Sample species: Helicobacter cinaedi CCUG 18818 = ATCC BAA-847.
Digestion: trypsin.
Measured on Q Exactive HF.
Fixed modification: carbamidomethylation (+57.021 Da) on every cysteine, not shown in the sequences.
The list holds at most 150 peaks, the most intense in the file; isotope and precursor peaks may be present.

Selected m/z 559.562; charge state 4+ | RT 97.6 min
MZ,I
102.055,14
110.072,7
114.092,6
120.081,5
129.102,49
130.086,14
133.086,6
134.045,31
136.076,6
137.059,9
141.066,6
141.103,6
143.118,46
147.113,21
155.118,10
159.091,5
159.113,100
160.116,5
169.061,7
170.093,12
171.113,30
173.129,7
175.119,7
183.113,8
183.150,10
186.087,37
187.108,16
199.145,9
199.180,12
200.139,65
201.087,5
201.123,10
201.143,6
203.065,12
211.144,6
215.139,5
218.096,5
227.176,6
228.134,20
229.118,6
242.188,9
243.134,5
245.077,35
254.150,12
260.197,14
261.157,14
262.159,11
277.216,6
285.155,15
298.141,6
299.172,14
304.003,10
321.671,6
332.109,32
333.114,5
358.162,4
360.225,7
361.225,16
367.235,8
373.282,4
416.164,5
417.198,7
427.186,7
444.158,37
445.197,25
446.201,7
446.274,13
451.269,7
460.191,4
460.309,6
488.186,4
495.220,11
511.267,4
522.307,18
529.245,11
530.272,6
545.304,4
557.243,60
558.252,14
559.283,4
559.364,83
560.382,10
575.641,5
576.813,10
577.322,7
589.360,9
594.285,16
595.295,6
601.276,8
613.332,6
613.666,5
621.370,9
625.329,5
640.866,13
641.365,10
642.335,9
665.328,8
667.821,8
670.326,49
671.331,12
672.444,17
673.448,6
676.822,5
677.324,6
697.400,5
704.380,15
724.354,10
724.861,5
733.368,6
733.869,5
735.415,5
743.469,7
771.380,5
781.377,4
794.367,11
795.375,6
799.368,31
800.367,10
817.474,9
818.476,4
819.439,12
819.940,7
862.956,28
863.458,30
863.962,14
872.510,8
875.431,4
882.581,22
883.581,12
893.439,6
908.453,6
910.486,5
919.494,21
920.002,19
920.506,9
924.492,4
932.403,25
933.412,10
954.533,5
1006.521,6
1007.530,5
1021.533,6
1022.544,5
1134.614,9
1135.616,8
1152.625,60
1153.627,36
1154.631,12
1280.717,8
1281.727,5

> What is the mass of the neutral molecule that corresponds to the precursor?
2234.219 Da, found by subtracting 1.00728 from the m/z and multiplying the difference by 4.

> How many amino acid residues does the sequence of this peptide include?
The peptide has 20 residues.

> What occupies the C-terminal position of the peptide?
That is lysine (K).

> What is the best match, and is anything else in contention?
VANILSDEIKPTHIDESLLK
Reliability: high
Not ruled out: nothing close

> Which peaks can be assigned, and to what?
102.055  immonium E
110.072  immonium H
129.102  y1-H2O
130.086  y1-NH3
143.118  a2
147.113  y1
171.113  b2
242.188  y2-H2O
260.197  y2
285.155  b3
299.172  int ANI
332.109  int SDE
333.114  int SDE isotope
358.162  int DEI
373.282  y3
460.309  y4
495.220  int HIDE
575.641  y15(3+)
576.813  y10(2+)
589.360  y5
613.332  y16(3+)
613.666  y16(3+) isotope
640.866  y11(2+)
641.365  y11(2+) isotope
697.400  y12(2+)
704.380  y6
817.474  y7
818.476  y7 isotope
819.439  y14(2+)
819.940  y14(2+) isotope
862.956  y15(2+)
863.458  y15(2+) isotope
863.962  y15(2+) 2nd isotope
910.486  y16-H2O(2+)
919.494  y16(2+)
920.002  y16(2+) isotope
920.506  y16(2+) 2nd isotope
954.533  y8
1134.614  y10-H2O
1135.616  y10-H2O isotope
1152.625  y10
1153.627  y10 isotope
1154.631  y10 2nd isotope
1280.717  y11
1281.727  y11 isotope